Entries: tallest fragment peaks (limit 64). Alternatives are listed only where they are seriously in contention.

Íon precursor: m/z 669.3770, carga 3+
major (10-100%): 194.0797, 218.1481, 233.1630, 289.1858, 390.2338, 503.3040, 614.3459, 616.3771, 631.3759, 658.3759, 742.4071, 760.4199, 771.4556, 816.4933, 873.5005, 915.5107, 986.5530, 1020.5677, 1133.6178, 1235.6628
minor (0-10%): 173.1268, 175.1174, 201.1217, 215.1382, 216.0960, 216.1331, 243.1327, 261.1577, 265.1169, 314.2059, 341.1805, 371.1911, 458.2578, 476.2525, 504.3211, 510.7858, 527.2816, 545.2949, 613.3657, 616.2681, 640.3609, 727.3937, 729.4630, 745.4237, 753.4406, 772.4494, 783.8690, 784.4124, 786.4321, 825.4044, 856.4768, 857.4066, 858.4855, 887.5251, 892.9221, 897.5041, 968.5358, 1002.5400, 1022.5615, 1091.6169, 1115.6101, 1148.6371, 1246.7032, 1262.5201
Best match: SKELSLLSGAFLEQLTAAK - very strong, 99%
PTMs: none
Mass error: -0.2 ppm
Neutral mass: 2005.109 Da
Residues whose order the peaks leave open: S1-K2, E3-L4, Q14-L15, A18-K19
Ions assigned:
| m/z | ion |
|---|---|
| 201.12 | y2-NH3 |
| 215.14 | LT internal |
| 216.10 | SGA internal |
| 216.13 | b2 |
| 218.15 | y2 |
| 233.16 | FL-CO internal |
| 243.13 | EL internal |
| 261.16 | FL internal |
| 289.19 | y3 |
| 314.21 | LSL internal |
| 371.19 | LEQ internal |
| 390.23 | y4 |
| 458.26 | b4 |
| 510.79 | y9++ |
| 527.28 | b5-H2O |
| 545.29 | b5 |
| 613.37 | y6-H2O |
| 614.35 | y6-NH3 |
| 631.38 | y6 |
| 640.36 | b6-H2O |
| 658.38 | b6 |
| 742.41 | y7-H2O |
| 753.44 | b7-H2O |
| 760.42 | y7 |
| 771.46 | b7 |
| 856.48 | y8-NH3 |
| 858.49 | b8 |
| 873.50 | y8 |
| 897.50 | b9-H2O |
| 915.51 | b9 |
| 968.54 | b10-H2O |
| 986.55 | b10 |
| 1020.57 | y9 |
| 1091.62 | y10 |
| 1115.61 | b11-H2O |
| 1133.62 | b11 |
| 1148.64 | y11 |
| 1235.66 | y12 |
| 1246.70 | b12 |

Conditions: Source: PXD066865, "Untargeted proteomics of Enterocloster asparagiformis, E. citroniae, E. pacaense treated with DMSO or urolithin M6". Conditions of this sample: material: cell lysate; treatment: vehicle (DMSO); time: 4 h. The protein sample was treated with trypsin for digestion. The instrument used was Orbitrap Fusion.